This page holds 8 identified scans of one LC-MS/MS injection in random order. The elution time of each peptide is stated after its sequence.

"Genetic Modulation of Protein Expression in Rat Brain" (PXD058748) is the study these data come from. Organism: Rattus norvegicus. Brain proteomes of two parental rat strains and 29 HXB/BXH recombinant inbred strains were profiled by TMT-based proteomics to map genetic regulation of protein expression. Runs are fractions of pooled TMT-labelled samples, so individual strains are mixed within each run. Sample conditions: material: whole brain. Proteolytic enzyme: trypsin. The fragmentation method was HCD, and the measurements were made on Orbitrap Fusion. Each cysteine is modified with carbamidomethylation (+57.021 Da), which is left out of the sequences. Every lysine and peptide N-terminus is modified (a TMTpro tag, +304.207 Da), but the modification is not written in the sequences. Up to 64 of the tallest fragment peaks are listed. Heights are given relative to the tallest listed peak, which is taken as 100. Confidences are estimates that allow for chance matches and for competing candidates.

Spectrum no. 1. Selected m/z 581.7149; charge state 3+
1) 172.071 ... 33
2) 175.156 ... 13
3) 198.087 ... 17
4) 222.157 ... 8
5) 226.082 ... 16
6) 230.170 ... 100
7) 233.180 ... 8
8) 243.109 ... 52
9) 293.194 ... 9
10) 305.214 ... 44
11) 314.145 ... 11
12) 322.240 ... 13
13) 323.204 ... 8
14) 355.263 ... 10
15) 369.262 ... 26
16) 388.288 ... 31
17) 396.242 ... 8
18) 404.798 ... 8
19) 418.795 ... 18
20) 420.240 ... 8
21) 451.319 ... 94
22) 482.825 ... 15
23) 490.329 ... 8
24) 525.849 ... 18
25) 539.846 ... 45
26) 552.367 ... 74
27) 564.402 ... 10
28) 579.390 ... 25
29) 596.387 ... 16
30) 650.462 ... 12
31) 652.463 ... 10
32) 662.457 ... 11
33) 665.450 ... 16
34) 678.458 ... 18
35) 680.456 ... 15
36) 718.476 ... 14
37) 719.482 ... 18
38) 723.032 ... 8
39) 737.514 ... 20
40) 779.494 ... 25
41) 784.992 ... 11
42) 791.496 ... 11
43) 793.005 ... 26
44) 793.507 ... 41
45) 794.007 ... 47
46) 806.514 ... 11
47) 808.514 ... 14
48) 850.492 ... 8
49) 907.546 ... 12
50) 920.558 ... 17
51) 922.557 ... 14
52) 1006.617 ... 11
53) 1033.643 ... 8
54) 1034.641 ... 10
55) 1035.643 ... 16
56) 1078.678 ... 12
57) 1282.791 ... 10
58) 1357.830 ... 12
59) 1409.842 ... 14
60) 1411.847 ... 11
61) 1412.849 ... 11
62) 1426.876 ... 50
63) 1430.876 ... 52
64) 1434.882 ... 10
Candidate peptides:
1. KVQNITK (confident)
Fragment assignments:
- 451.319: y1
- 552.367: y2
- 665.450: y3
- 779.494: y4
- 907.546: y5
- 1006.617: y6
- 737.514: b1
- 369.262: b1^2+
- 418.795: b2^2+
- 482.825: b3^2+
- 1078.678: b4
- 539.846: b4^2+
- 596.387: b5^2+
- 305.214: whole tag
RT: 26.9 min

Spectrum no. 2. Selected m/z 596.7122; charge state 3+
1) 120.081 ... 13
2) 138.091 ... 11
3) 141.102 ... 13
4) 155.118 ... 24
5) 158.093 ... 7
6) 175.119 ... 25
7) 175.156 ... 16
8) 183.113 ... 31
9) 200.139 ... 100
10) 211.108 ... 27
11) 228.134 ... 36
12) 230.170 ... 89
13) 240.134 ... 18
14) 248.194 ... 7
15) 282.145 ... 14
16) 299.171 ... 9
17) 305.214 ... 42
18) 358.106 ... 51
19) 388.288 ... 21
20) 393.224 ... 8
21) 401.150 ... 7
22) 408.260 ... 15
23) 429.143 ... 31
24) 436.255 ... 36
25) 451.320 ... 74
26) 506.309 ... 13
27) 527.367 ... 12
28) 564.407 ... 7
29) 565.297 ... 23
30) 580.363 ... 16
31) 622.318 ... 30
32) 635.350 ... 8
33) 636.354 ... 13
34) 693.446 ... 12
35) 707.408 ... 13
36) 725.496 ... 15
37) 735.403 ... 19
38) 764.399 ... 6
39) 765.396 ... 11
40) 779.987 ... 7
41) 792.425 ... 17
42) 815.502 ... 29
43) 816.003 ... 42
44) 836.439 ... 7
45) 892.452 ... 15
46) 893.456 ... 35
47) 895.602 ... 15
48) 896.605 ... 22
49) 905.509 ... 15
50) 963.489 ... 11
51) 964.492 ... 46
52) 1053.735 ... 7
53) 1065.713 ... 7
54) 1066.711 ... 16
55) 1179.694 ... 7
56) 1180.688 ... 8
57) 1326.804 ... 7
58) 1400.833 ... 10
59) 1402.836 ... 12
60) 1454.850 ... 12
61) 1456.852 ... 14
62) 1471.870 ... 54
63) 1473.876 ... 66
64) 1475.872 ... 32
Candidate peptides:
1. MEGIGLKK (confident)
Fragment assignments:
- 451.320: y1
- 1053.735: y4
- 527.367: y4^2+
- 436.255: b1
- 565.297: b2
- 622.318: b3
- 735.403: b4
- 792.425: b5
- 905.509: b6
- 408.260: a1
- 707.408: a4
- 305.214: whole tag
RT: 46.0 min

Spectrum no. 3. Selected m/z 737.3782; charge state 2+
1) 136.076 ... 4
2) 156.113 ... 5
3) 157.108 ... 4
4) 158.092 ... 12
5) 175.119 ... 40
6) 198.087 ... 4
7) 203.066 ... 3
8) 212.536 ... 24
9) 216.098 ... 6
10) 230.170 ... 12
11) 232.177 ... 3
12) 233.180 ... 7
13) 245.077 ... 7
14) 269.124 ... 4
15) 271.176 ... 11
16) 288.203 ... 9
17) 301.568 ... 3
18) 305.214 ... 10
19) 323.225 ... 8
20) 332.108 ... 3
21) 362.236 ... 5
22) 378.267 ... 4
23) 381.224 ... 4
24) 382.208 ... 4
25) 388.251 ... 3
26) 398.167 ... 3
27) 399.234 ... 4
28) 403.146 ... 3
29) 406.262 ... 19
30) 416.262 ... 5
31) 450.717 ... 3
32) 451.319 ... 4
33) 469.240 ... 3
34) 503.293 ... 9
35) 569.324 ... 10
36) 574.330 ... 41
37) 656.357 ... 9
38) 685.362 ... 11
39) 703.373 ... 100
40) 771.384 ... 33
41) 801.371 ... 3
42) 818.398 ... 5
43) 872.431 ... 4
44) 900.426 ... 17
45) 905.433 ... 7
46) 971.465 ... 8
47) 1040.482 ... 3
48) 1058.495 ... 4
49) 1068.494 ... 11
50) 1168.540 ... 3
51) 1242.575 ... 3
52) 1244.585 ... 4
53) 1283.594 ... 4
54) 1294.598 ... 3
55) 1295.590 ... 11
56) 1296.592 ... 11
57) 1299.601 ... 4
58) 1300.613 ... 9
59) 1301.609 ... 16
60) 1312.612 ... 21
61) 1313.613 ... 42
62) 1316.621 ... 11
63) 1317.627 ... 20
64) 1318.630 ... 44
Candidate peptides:
1. TYSDEASQLR (confident)
Fragment assignments:
- 175.119: y1
- 288.203: y2
- 416.262: y3
- 503.293: y4
- 574.330: y5
- 703.373: y6
- 818.398: y7
- 905.433: y8
- 1068.494: y9
- 406.262: b1
- 569.324: b2
- 656.357: b3
- 771.384: b4
- 900.426: b5
- 971.465: b6
- 1058.495: b7
- 157.108: y1-18
- 158.092: y1-17
- 271.176: y2-17
- 399.234: y3-17
- 685.362: y6-18
- 801.371: y7-17
- 1040.482: b7-18
- 1168.540: b8-18
- 378.267: a1
- 872.431: a5
- 198.087: SQ-18 internal
- 203.066: SD internal
- 216.098: SQ internal
- 245.077: DE internal
- 332.108: SDE internal
- 403.146: SDEA internal
- 136.076: imm(Y)
- 305.214: whole tag
RT: 20.0 min

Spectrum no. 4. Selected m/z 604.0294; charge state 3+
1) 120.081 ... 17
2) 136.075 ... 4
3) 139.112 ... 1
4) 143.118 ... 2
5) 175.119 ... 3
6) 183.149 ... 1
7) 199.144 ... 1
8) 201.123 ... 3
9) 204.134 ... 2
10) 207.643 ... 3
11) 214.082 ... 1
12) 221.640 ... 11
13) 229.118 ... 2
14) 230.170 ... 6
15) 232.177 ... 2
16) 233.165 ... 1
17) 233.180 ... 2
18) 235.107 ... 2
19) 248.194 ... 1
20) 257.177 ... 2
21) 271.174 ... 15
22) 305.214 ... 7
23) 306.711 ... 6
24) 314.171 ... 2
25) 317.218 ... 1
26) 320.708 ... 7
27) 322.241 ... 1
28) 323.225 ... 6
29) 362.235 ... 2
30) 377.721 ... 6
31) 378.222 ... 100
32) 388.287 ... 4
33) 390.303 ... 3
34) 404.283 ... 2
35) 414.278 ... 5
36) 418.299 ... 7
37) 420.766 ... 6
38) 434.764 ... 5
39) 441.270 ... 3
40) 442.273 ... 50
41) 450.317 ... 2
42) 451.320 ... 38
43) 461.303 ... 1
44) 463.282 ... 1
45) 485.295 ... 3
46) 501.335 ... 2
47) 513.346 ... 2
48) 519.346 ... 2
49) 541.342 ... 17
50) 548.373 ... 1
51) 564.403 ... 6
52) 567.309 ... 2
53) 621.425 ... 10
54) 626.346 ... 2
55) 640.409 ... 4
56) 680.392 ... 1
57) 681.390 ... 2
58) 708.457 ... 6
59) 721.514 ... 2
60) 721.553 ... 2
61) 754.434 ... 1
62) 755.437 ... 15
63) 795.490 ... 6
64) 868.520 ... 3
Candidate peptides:
1. HVVDLFSSGIK (confident)
Fragment assignments:
- 451.320: y1
- 564.403: y2
- 621.425: y3
- 708.457: y4
- 795.490: y5
- 442.273: b1
- 221.640: b1^2+
- 541.342: b2
- 271.174: b2^2+
- 640.409: b3
- 320.708: b3^2+
- 755.437: b4
- 378.222: b4^2+
- 868.520: b5
- 434.764: b5^2+
- 414.278: a1
- 513.346: a2
- 199.144: VV internal
- 201.123: DL-28 internal
- 229.118: DL internal
- 235.107: FS internal
- 314.171: VVD internal
- 120.081: imm(F)
- 305.214: whole tag
RT: 60.7 min

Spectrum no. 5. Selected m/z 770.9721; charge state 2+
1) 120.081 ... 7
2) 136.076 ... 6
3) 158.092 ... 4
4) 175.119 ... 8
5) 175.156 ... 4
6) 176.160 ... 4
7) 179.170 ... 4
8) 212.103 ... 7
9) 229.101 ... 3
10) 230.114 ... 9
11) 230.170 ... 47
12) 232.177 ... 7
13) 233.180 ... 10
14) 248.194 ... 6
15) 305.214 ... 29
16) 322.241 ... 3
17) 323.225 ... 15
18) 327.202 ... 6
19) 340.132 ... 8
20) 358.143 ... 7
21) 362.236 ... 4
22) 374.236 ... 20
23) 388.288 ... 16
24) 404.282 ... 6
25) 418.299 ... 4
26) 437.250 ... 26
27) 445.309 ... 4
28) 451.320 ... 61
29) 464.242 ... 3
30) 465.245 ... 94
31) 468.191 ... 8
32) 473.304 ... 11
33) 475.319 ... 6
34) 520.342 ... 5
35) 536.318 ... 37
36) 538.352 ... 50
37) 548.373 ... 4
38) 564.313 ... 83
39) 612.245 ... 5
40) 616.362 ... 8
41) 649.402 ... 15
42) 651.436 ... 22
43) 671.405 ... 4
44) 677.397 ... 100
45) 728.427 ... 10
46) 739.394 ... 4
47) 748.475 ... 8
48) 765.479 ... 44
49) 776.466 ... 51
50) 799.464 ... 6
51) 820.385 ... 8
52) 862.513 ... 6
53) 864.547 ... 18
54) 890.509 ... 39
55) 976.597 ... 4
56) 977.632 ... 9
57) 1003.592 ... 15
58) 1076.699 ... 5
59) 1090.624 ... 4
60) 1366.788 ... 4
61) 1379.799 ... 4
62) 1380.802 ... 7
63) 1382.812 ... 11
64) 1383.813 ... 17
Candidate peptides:
1. CVLVNLSK (confident)
Fragment assignments:
- 451.320: y1
- 538.352: y2
- 651.436: y3
- 765.479: y4
- 864.547: y5
- 977.632: y6
- 1076.699: y7
- 465.245: b1
- 564.313: b2
- 677.397: b3
- 776.466: b4
- 890.509: b5
- 1003.592: b6
- 1090.624: b7
- 520.342: y2-18
- 374.236: y4-18^2+
- 437.250: a1
- 536.318: a2
- 649.402: a3
- 748.475: a4
- 862.513: a5
- 327.202: LVN internal
- 305.214: whole tag
RT: 56.6 min

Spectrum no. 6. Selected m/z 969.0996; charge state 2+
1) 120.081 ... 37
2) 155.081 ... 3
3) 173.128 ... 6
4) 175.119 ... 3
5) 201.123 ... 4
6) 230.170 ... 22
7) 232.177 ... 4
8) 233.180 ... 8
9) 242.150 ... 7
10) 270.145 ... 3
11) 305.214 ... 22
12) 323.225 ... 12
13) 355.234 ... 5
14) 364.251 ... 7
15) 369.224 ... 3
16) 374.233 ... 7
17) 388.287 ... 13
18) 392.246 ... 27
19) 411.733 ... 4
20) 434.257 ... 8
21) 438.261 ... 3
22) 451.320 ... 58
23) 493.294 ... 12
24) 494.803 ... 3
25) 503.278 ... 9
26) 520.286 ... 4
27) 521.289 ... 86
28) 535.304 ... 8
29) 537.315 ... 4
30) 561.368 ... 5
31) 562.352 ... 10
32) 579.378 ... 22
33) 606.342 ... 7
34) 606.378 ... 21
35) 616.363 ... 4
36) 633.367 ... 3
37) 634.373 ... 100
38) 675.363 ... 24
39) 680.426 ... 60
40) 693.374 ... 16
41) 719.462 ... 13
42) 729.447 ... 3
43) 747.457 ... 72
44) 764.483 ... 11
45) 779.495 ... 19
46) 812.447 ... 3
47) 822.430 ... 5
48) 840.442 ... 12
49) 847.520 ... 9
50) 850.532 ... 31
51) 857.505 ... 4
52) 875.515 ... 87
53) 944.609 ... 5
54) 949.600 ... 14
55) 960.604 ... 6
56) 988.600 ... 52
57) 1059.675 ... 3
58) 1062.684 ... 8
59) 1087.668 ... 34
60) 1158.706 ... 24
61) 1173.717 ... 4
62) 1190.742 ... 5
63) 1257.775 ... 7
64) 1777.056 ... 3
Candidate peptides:
1. SELIQLVAVTQK (confident)
Fragment assignments:
- 451.320: y1
- 579.378: y2
- 680.426: y3
- 779.495: y4
- 850.532: y5
- 949.600: y6
- 1062.684: y7
- 1190.742: y8
- 392.246: b1
- 521.289: b2
- 634.373: b3
- 747.457: b4
- 875.515: b5
- 988.600: b6
- 1087.668: b7
- 1158.706: b8
- 1257.775: b9
- 561.368: y2-18
- 562.352: y2-17
- 1173.717: y8-17
- 503.278: b2-18
- 616.363: b3-18
- 729.447: b4-18
- 857.505: b5-18
- 364.251: a1
- 493.294: a2
- 606.378: a3
- 719.462: a4
- 847.520: a5
- 960.604: a6
- 1059.675: a7
- 173.128: VT-28 internal
- 201.123: VT internal
- 242.150: IQ internal
- 355.234: LIQ internal
- 305.214: whole tag
RT: 80.6 min

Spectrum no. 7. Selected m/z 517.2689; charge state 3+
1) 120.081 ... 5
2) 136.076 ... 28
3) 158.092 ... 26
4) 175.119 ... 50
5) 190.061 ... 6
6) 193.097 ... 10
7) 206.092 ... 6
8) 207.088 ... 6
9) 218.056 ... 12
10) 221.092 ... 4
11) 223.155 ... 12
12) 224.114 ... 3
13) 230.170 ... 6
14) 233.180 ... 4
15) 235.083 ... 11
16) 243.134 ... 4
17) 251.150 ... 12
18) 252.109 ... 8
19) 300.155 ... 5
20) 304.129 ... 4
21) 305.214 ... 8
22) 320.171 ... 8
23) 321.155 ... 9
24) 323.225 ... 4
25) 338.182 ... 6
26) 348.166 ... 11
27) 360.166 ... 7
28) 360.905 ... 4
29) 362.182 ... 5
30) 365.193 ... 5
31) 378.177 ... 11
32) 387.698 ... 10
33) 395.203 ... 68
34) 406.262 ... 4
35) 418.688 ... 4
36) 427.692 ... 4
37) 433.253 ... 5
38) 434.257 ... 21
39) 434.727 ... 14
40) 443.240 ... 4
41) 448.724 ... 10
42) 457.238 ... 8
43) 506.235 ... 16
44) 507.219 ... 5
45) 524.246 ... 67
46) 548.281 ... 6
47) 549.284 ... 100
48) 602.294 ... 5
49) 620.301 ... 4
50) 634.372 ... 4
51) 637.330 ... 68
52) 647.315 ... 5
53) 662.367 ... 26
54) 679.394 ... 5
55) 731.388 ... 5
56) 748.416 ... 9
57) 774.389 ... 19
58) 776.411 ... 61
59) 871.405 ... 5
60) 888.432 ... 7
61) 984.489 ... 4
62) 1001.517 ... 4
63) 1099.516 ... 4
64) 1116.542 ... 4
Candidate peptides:
1. EDLNHLEGYR (confident)
Fragment assignments:
- 175.119: y1
- 338.182: y2
- 395.203: y3
- 524.246: y4
- 637.330: y5
- 774.389: y6
- 387.698: y6^2+
- 888.432: y7
- 1001.517: y8
- 1116.542: y9
- 434.257: b1
- 549.284: b2
- 662.367: b3
- 776.411: b4
- 457.238: b5^2+
- 158.092: y1-17
- 320.171: y2-18
- 321.155: y2-17
- 378.177: y3-17
- 506.235: y4-18
- 507.219: y4-17
- 620.301: y5-17
- 871.405: y7-17
- 984.489: y8-17
- 1099.516: y9-17
- 448.724: b5-17^2+
- 406.262: a1
- 634.372: a3
- 748.416: a4
- 193.097: GY-28 internal
- 221.092: GY internal
- 223.155: HL-28 internal
- 224.114: NH-28 internal
- 243.134: LE internal
- 251.150: HL internal
- 252.109: NH internal
- 300.155: LEG internal
- 365.193: LNH internal
- 136.076: imm(Y)
- 305.214: whole tag
RT: 27.9 min

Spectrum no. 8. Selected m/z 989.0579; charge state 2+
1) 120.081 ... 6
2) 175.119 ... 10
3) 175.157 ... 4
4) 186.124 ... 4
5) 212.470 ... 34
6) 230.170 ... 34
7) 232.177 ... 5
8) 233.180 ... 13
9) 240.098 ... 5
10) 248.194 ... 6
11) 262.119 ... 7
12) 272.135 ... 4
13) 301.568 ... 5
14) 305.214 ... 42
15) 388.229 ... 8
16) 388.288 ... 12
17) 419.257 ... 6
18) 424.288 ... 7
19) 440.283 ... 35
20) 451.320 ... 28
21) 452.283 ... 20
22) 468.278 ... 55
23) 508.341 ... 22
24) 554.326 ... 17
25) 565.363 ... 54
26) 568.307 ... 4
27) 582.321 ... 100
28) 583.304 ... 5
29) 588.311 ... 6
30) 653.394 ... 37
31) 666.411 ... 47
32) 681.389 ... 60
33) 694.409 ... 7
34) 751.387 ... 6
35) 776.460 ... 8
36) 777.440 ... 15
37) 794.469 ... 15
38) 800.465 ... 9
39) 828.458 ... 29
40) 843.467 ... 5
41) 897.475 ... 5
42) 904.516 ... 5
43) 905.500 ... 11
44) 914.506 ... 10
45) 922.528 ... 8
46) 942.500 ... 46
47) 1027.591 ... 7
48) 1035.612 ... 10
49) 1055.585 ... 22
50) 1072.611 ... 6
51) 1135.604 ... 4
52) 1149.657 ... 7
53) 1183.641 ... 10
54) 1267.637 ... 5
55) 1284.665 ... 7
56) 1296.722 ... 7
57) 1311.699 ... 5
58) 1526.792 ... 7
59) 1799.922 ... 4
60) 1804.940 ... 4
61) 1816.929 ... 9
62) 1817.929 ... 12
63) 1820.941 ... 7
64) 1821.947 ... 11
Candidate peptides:
1. YNVFNLQQTGGK (confident)
Fragment assignments:
- 451.320: y1
- 508.341: y2
- 565.363: y3
- 666.411: y4
- 794.469: y5
- 922.528: y6
- 1035.612: y7
- 1149.657: y8
- 1296.722: y9
- 468.278: b1
- 582.321: b2
- 681.389: b3
- 828.458: b4
- 942.500: b5
- 1055.585: b6
- 1183.641: b7
- 1311.699: b8
- 1526.792: b11
- 776.460: y5-18
- 777.440: y5-17
- 904.516: y6-18
- 905.500: y6-17
- 440.283: a1
- 554.326: a2
- 653.394: a3
- 800.465: a4
- 914.506: a5
- 1027.591: a6
- 262.119: FN internal
- 120.081: imm(F)
- 305.214: whole tag
RT: 57.8 min